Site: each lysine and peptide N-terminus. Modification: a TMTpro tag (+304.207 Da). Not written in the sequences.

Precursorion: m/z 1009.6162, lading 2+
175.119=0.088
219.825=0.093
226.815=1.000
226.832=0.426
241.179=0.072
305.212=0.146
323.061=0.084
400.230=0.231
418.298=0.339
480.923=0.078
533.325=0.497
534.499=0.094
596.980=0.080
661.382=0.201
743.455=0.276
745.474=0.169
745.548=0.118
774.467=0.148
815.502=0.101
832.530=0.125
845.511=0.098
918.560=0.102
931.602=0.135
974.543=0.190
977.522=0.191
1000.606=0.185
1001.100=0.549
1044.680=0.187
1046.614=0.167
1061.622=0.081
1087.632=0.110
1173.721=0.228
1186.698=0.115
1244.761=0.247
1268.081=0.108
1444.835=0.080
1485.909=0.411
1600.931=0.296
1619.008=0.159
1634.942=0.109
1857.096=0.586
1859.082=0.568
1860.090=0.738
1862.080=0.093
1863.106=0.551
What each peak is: {"y1+": 175.119, "whole tag": 305.212, "y3+": 400.230, "b1+": 418.298, "b2+": 533.325, "b3+": 661.382, "y10++": 743.455, "b4+": 774.467, "y4-NH3+": 815.502, "y4+": 832.530, "b5+": 845.511, "y5+": 931.602, "b6+": 974.543, "prec-H2O++": 1000.606, "prec-NH3++": 1001.100, "y6+": 1044.680, "b7+": 1087.632, "y7+": 1173.721, "b8+": 1186.698, "y8+": 1244.761, "y10+": 1485.909, "y11+": 1600.931, "b9+": 1619.008}
Sequence: LDQLAEIVKPQR
Certainty: 99%
Modified residues: only the fixed ones; Monoisotopic mass: 2017.2181 Da; Error: -0.1 ppm; Intensity explained: 48%; Bond coverage: 10 of 11; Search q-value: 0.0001; Order taken from the database: P10-Q11

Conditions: Protein cleavage by trypsin. Measured on Orbitrap Fusion Lumos.